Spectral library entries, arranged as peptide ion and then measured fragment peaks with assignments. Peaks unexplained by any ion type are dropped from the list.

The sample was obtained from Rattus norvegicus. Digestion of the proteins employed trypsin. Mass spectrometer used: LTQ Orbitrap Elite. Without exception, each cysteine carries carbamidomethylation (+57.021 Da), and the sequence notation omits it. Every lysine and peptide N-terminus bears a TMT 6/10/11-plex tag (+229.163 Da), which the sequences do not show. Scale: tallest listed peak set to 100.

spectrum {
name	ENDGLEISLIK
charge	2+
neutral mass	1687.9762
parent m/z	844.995
#mass,I(rel),ion
230.1701,100.0,cleaved tag
331.2201,6.4,a1
359.2146,10.1,b1
376.2758,52.0,y1
489.3633,9.2,y2
588.2828,35.2,b3
645.3120,7.5,b4
689.4756,17.5,y4
758.4018,7.5,b5
802.5718,10.3,y5
836.5020,7.5,prec-NH3 2+
887.4305,19.3,b6
931.6201,9.3,y6
1000.5153,12.0,b7
1087.5732,9.1,b8
1101.7323,11.5,y8
}
Confidence: very high

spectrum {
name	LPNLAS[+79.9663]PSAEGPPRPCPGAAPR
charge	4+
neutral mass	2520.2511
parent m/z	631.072
#mass,I(rel),ion
157.0972,13.9,int PS-CO
167.0816,41.8,int PS-H2O
175.1189,19.2,y1
185.0920,16.6,int PS
212.1029,10.7,int PN
230.1701,43.2,cleaved tag
255.1451,22.9,y2-NH3
315.2594,16.7,a1
343.2544,76.4,b1
526.3552,12.2,a3
554.3501,100.0,b3
568.3209,12.7,y6
588.3091,22.5,y11 2+
616.8195,86.7,y12 2+
639.4391,28.9,a4
667.4344,47.0,b4
681.3412,41.0,y13 2+
716.8597,42.9,y14 2+
738.4720,12.1,b5
760.3757,68.2,y15 2+
807.4930,21.4,b6-H3PO4
808.9014,18.6,y16 2+
825.4031,23.0,y8
843.4121,12.2,y17-H3PO4 2+
878.9308,24.3,y18-H3PO4 2+
}
Confidence: very high

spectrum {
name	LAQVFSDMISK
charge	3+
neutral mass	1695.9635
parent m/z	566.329
#mass,I(rel),ion
120.0807,93.3,Imm-F
230.1707,24.9,cleaved tag
376.2779,49.8,y1
463.3079,100.0,y2
542.3483,60.0,b3
576.3962,38.5,y3
641.4171,74.7,b4
990.5497,55.5,b7
}
Confidence: very high